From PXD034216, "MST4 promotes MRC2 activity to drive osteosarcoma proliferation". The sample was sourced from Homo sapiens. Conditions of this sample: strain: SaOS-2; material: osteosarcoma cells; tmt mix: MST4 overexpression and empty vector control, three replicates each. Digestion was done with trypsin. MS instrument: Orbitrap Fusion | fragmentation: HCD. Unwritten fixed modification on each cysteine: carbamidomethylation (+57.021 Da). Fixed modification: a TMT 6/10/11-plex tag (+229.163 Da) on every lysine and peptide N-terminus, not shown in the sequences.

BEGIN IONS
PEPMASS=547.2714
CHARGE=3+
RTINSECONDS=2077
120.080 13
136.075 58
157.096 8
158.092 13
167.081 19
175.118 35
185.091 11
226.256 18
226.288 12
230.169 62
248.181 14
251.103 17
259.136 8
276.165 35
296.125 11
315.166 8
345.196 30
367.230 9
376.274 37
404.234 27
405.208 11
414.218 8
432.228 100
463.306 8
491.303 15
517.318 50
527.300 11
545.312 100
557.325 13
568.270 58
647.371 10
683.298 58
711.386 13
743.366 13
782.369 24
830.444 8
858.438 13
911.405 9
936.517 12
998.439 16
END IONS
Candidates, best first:
1. DSIPSEVDYETR [99%]
PTMs: only the fixed ones
Elemental formula: C67[13C]4H111N16[15N]O27
Monoisotopic mass: 1638.7940 Da
Matched intensity: 79%
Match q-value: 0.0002
Species: Homo sapiens
Measured neutral mass: 1638.792 Da
Order taken from the database: none
Assigned peaks: [(175.118, "y1"), (276.165, "y2"), (405.208, "y3"), (568.270, "y4"), (683.298, "y5"), (782.369, "y6"), (911.405, "y7"), (998.439, "y8"), (345.196, "b1"), (432.228, "b2"), (545.312, "b3"), (858.438, "b6"), (158.092, "y1-NH3"), (259.136, "y2-NH3"), (414.218, "b2-H2O"), (527.300, "b3-H2O"), (711.386, "b5-H2O"), (404.234, "a2"), (517.318, "a3"), (830.444, "a6"), (157.096, "PS-CO internal"), (167.081, "PS-H2O internal"), (185.091, "PS internal"), (136.075, "Imm-Y"), (230.169, "cleaved tag")]